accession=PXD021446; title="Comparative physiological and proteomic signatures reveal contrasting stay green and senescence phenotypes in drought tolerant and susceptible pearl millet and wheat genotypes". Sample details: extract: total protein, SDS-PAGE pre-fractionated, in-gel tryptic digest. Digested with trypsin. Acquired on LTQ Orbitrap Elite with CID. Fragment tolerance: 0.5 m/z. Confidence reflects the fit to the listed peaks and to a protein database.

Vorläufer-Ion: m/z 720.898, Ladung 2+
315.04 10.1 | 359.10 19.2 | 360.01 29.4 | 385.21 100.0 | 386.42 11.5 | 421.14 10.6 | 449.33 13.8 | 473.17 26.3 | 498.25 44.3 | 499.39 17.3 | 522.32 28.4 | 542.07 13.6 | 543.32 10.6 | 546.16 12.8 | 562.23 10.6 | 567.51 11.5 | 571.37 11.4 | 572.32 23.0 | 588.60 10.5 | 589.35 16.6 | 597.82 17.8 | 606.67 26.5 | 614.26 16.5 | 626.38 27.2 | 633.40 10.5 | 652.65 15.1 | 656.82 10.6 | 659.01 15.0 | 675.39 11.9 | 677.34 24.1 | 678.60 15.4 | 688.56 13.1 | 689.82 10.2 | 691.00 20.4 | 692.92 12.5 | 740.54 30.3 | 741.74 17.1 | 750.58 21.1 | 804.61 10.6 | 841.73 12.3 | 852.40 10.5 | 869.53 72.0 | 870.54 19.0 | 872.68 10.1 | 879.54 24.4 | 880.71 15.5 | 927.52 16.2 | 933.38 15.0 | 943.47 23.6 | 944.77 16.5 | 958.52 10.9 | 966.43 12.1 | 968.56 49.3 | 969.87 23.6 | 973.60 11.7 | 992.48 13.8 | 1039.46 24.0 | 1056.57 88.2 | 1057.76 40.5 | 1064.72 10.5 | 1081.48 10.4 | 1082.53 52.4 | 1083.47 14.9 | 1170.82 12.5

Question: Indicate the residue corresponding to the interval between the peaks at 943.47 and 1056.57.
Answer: The step is 113.10; leucine or isoleucine (L/I) has residue mass 113.08 and matches it.

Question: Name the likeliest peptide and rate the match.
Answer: DMLLVENQLPLR
Certainty: 99%

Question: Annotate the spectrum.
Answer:
| m/z | ion |
|---|---|
| 360.01 | b3 |
| 385.21 | y3 |
| 473.17 | b4 |
| 498.25 | y4 |
| 499.39 | y4 iso1 |
| 572.32 | b5 |
| 597.82 | y10++ |
| 626.38 | y5 |
| 740.54 | y6 |
| 869.53 | y7 |
| 870.54 | y7 iso1 |
| 943.47 | b8 |
| 968.56 | y8 |
| 1056.57 | b9 |
| 1057.76 | b9 iso1 |

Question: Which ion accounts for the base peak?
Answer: mz=385.21; ion=y3; description=the last 3 residues (PLR), charge 1+

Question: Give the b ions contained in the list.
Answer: b3, b4, b5, b8 and b9.